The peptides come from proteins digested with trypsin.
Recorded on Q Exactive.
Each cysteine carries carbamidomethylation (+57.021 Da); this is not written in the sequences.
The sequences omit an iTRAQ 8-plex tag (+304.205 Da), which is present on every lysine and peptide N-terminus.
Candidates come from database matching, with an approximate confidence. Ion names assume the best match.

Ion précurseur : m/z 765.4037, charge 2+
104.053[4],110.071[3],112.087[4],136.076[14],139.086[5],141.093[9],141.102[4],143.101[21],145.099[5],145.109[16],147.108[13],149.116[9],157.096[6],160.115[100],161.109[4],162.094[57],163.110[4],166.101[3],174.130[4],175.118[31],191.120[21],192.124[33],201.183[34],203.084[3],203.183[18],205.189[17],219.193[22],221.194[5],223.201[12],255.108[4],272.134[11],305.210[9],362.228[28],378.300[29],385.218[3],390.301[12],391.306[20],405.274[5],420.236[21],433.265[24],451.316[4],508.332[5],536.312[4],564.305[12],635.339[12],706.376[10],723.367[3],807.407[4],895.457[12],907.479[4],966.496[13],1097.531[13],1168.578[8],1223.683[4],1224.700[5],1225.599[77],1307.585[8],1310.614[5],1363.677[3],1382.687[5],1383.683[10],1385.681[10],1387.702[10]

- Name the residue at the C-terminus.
  Residue: arginine (R).

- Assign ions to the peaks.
  175.118 -> y1 | 362.228 -> b1 | 433.265 -> b2 | 136.076 -> immonium Y | 966.496 -> y9 | 1097.531 -> y10 | 564.305 -> b3 | 895.457 -> y8 | 635.339 -> b4 | 272.134 -> y2-NH3 | 706.376 -> b5 | 305.210 -> whole tag | 1168.578 -> y11 | 405.274 -> a2 | 112.087 -> immonium R-NH3 | 536.312 -> a3 | 104.053 -> immonium M | 807.407 -> y7-NH3 | 723.367 -> y6 | 385.218 -> y3-NH3

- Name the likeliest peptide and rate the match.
  GAMAATYSALNR - almost certain, 99%

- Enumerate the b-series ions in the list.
  b1, b2, b3, b4 and b5.

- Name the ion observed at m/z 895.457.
  The peak at m/z 895.457 belongs to y8, i.e. the last 8 residues (ATYSALNR), charge 1+.

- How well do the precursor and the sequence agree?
  Calculated m/z 765.4060 implies an error of -3.0 ppm.